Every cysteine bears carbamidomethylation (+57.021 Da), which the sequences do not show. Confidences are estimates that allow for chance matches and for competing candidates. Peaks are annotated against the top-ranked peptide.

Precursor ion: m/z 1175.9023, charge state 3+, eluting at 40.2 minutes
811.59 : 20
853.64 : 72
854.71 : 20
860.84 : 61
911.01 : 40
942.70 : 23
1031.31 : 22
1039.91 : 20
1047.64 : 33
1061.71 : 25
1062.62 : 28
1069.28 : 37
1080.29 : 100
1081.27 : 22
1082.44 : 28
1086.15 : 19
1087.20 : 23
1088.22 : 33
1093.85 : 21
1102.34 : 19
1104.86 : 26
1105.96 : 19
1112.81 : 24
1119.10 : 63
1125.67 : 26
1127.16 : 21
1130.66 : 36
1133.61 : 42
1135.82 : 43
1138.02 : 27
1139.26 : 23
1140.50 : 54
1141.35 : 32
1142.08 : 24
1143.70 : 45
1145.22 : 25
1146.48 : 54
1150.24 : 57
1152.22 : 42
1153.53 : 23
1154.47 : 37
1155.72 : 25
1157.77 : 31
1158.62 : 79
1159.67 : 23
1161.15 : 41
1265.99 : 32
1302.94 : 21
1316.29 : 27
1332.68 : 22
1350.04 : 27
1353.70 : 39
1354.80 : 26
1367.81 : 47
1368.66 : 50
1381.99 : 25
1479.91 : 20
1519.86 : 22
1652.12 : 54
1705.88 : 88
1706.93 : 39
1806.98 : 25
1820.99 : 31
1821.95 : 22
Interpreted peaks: 1705.88 is y15; 853.64 is y15 2+; 1031.31 is y18 2+; 1080.29 is y19 2+; 1367.81 is b12; 1820.99 is b16; 911.01 is b16 2+; 1381.99 is b25 2+; 1368.66 is b12 isotope; 1706.93 is y15 isotope; 1821.95 is b16 isotope
Leading candidate: SHCIAE(+14.02)VEKDAIPENLPPLTADFAEDKDVCK 15%; SHCIAEVEKDAIPE(+14.02)NLPPLTADFAEDKDVCK 10%; SHCIAEVE(+14.02)KDAIPENLPPLTADFAEDKDVCK 5%; SHCIAEVEKD(+14.02)AIPENLPPLTADFAEDKDVCK 5%; other 65%
The doubt is over which residue is modified.

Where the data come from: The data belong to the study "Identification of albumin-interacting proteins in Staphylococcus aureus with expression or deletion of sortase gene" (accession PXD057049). The sample derives from Staphylococcus aureus. Sample details: genotype: wild type; treatment: albumin bait; extract: albumin pull-down. Protease for the digest: trypsin. MS2 spectra: CID, acquired on LTQ Orbitrap Elite. Fragments were measured at unit resolution, so match them within 0.5 m/z.